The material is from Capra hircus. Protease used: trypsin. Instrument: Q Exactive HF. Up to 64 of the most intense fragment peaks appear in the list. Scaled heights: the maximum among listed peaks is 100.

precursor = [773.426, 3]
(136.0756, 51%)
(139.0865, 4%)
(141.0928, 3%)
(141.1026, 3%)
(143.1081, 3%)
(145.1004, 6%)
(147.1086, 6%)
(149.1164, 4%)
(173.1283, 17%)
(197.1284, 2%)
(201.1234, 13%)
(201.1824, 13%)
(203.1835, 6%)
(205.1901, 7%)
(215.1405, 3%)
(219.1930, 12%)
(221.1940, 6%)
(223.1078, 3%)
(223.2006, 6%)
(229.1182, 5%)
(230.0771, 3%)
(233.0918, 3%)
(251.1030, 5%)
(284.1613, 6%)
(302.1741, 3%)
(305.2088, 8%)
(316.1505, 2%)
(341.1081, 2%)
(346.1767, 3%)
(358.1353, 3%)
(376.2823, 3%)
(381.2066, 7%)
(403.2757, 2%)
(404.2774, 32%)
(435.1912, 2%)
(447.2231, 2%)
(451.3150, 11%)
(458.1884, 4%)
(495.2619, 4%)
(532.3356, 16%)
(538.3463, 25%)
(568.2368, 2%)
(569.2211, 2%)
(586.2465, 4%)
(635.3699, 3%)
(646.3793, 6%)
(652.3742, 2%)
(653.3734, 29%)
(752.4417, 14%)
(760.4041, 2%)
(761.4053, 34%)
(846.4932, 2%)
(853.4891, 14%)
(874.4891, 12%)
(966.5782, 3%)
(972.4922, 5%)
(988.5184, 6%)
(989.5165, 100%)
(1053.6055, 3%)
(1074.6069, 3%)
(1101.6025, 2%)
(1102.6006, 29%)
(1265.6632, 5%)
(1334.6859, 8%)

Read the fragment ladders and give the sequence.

Precursor at m/z 773.426 and 3+, hence neutral mass 2317.256 Da.

Take water plus a proton (19.018) as the start and read the y series from the C-terminus:
y1 451.3150: +432.2972 = K(+304.21)
y2 538.3463: +87.0313 = S
y3 653.3734: +115.0271 = D
y4 752.4417: +99.0683 = V
y5 853.4891: +101.0474 = T
y6 966.5782: +113.0891 = L/I
y7 1053.6055: +87.0273 = S
MH+ - last y ion: 1264.66 = residues left unassigned

Take a proton (1.007) as the start and read the b series from the N-terminus:
b1 404.2774: +403.2701 = V with the terminal +304.21
b2 532.3356: +128.0582 = Q
b3 646.3793: +114.0437 = N
b4 761.4053: +115.0260 = D
b5 874.4891: +113.0838 = L/I
b6 989.5165: +115.0274 = D
b7 1102.6006: +113.0841 = L/I
b8 1265.6632: +163.0626 = Y

Sequence matched: (+304.21)-VQNDIDIYSLTVDSK(+304.21) (theoretical mass 2317.263 Da). These steps cannot tell L from I.

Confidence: very strong
Ion assignments: 451.3150: y1; 538.3463: y2; 653.3734: y3; 752.4417: y4; 853.4891: y5; 966.5782: y6; 1053.6055: y7; 404.2774: b1; 532.3356: b2; 646.3793: b3; 761.4053: b4; 874.4891: b5; 989.5165: b6; 1102.6006: b7; 1265.6632: b8; 635.3699: y3-H2O; 972.4922: b6-NH3; 1334.6859: b9-H2O; 376.2823: a1; 846.4932: a5; 1074.6069: a7; 173.1283: internal SL-CO; 201.1234: internal SL; 223.1078: internal YS-CO; 229.1182: internal DI; 230.0771: internal ND; 233.0918: internal YS-H2O; 251.1030: internal YS; 316.1505: internal TVD; 358.1353: internal QND; 458.1884: internal NDID; 136.0756: imm Y; 305.2088: cleaved tag